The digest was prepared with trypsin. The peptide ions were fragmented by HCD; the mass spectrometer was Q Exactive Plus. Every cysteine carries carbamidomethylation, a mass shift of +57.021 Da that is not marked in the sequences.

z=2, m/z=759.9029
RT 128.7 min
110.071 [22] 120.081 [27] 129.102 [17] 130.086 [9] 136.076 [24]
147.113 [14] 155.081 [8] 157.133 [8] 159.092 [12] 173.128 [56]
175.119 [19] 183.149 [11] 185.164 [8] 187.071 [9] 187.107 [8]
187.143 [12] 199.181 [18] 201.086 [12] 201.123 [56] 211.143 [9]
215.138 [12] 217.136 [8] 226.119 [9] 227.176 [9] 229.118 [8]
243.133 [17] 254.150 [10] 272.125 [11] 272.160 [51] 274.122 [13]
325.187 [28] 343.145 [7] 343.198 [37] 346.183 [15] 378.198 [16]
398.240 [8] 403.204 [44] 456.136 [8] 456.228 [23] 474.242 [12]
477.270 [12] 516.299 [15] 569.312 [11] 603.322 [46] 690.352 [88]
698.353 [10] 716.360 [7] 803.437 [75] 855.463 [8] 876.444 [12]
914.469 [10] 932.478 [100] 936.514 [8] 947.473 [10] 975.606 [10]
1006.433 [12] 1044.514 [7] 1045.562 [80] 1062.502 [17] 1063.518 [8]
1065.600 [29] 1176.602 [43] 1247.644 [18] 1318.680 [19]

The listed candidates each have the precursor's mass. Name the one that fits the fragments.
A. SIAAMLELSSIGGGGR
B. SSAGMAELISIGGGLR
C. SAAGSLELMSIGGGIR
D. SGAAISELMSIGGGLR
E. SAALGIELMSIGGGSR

Best fit: A
Matched b and y ions by option: 16 for A, 1 for B, 1 for C, 1 for D and 3 for E.

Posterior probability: 0.99
Identified fragments: 175.119: y1 +R, 346.183: y4 +GGG, 403.204: y5 +G, 603.322: y7 +SI, 690.352: y8 +S, 803.437: y9 +L, 932.478: y10 +E, 1045.562: y11 +L, 1176.602: y12 +M, 1247.644: y13 +A, 1318.680: y14 +A, 201.123: b2 +SI, 272.160: b3 +A, 343.198: b4 +A, 474.242: b5 +M, 716.360: b7 +LE, 914.469: y10-H2O, 254.150: b3-H2O, 325.187: b4-H2O, 456.228: b5-H2O, 569.312: b6-H2O, 698.353: b7-H2O, 173.128: a2, 215.138: int(LE-CO), 243.133: int(LE), 274.122: int(AAM)
Likely also present: YGELEEGIDVLDADGNLVGSSK, charge 3, m/z 760.70; its peaks: 147.113: y1, 378.198: y4, 477.270: y5, 876.444: y9, 947.473: y10, 1006.433: b9, 1062.502: y11